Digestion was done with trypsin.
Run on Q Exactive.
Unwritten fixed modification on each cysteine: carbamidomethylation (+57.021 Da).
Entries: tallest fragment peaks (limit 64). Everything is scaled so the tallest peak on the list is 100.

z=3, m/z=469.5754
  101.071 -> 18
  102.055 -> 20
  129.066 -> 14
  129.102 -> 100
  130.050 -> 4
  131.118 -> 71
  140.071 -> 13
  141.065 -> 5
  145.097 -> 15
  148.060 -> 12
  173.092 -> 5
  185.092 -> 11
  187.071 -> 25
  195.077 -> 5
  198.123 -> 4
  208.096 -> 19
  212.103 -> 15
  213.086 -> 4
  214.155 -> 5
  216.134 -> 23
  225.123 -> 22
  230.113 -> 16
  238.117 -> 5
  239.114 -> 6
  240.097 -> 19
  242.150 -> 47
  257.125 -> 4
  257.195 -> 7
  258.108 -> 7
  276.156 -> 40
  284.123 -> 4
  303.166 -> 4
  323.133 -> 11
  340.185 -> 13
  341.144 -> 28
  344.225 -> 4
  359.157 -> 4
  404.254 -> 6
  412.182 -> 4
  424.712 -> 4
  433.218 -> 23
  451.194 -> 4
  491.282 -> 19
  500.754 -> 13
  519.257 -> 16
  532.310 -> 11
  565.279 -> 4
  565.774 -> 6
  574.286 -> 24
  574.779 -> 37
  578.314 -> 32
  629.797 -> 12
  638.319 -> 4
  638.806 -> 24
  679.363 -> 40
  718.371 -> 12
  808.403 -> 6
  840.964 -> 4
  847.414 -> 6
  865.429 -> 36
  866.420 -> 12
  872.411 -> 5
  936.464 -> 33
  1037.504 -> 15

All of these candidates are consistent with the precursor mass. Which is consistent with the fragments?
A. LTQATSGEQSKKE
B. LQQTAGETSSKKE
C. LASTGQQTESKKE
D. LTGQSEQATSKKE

Selected: B, LQQTAGETSSKKE. Matched b and y ion counts: 4 for A, 14 for B, 4 for C and 4 for D.

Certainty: almost certain, 99%
Assigned peaks: 242.15 (b2), 276.16 (y2), 679.36 (y6), 574.78 (y11-NH3²⁺), 865.43 (y8), 936.46 (y9), 578.31 (y5), 187.07 (GE internal), 574.29 (y11-H2O²⁺), 638.81 (y12-NH3²⁺), 433.22 (y8²⁺), 216.13 (SK internal), 225.12 (b2-NH3), 102.06 (E immonium), 491.28 (y4), 240.10 (AGE-H2O internal), 101.07 (Q immonium), 519.26 (y10²⁺), 230.11 (QT internal), 145.10 (TA-CO internal), 1037.50 (y10), 212.10 (QT-H2O internal), 129.07 (AG internal), 340.19 (y6²⁺), 148.06 (y1), 257.20 (KK internal), 258.11 (AGE internal), 847.41 (y8-H2O), 404.25 (y3), 808.40 (y7), 173.09 (TA internal), 214.16 (a2), 198.12 (SK-H2O internal), 130.05 (y1-H2O), 303.17 (SSK internal), 359.16 (TAGE internal), 257.13 (QQ internal), 638.32 (y12-H2O²⁺)